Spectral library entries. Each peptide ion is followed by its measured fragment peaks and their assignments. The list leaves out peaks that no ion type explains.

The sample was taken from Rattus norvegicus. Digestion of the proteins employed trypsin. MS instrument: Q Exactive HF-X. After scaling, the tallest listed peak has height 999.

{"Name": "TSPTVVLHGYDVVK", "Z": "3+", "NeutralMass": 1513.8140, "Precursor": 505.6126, "mass": [246.180, 300.190, 345.250, 350.220, 409.210, 435.190, 442.920, 465.760, 473.180, 510.330, 515.290, 564.820, 615.350, 663.880, 680.360, 817.420, 930.500, 1029.570], "intensity": [466, 326, 191, 161, 543, 221, 531, 297, 272, 175, 607, 271, 399, 215, 897, 999, 658, 470], "ion": ["y2", "internal TVV", "y3", "internal VLH", "y7^2", "internal GYDV", "y12^3", "y8^2", "internal HGYD", "internal PTVVL", "y9^2", "y10^2", "y11^2", "y12^2", "y6", "y7", "y8", "y9"]}
Estimated confidence: secure

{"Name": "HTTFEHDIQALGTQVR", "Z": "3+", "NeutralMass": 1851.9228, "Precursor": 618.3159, "mass": [239.110, 368.160, 377.170, 425.680, 434.680, 482.220, 491.230, 503.300, 546.250, 555.250, 560.310, 582.260, 590.770, 598.260, 616.270, 673.400, 744.440, 850.340, 855.470, 868.360, 872.500, 985.580, 1100.600], "intensity": [236, 102, 185, 588, 999, 92, 136, 72, 149, 188, 559, 59, 85, 116, 174, 410, 575, 57, 167, 104, 525, 177, 148], "ion": ["b2", "b6-18^2", "b6^2", "b7-18^2", "b7^2", "b8-18^2", "b8^2", "y4", "b9-18^2", "b9^2", "y5", "b10-17^2", "b10^2", "b5-18", "b5", "y6", "y7", "b7-18", "y8-17", "b7", "y8", "y9", "y10"]}
Estimated confidence: secure

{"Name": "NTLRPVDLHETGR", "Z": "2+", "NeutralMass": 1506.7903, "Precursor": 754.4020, "mass": [216.100, 333.190, 468.260, 485.280, 512.270, 523.790, 590.320, 599.280, 646.850, 712.370, 745.400, 745.890, 796.430, 827.410, 909.520, 1006.510, 1023.520, 1046.590, 1175.610], "intensity": [231, 367, 57, 281, 95, 83, 86, 83, 73, 970, 340, 648, 999, 86, 150, 58, 668, 77, 129], "ion": ["b2", "y3", "b4-17", "b4", "y9^2", "b9^2", "y10^2", "y5", "y11^2", "y6", "prec-18^2", "prec-17^2", "b7", "y7", "b8", "y9-17", "y9", "b9", "b10"]}
Estimated confidence: secure

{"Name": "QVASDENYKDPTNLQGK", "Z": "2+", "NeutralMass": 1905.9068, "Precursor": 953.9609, "mass": [200.140, 210.120, 228.130, 281.160, 282.140, 299.170, 313.150, 314.180, 315.160, 332.190, 369.180, 426.230, 445.270, 483.220, 554.290, 559.320, 727.300, 740.400, 757.420, 840.390, 872.450, 890.360, 944.960, 945.450, 1000.540, 1132.480, 1133.480, 1150.490, 1163.600, 1406.690, 1608.730, 1679.800], "intensity": [607, 113, 318, 108, 208, 150, 87, 167, 243, 301, 84, 92, 201, 133, 79, 134, 86, 114, 999, 113, 303, 110, 215, 546, 225, 95, 338, 85, 100, 78, 102, 143], "ion": ["a2", "b2-18", "b2", "b3-18", "b3-17", "b3", "internal PTN", "y3-18", "y3-17", "y3", "b4-17", "internal PTNL", "y4", "b5-18", "internal PTNLQ", "y5", "b7-17", "y7-17", "y7", "y15^2", "y8", "b8-17", "prec-18^2", "prec-17^2", "y9", "b10-18", "b10-17", "b10", "y10", "y12", "y14", "y15"]}
Estimated confidence: secure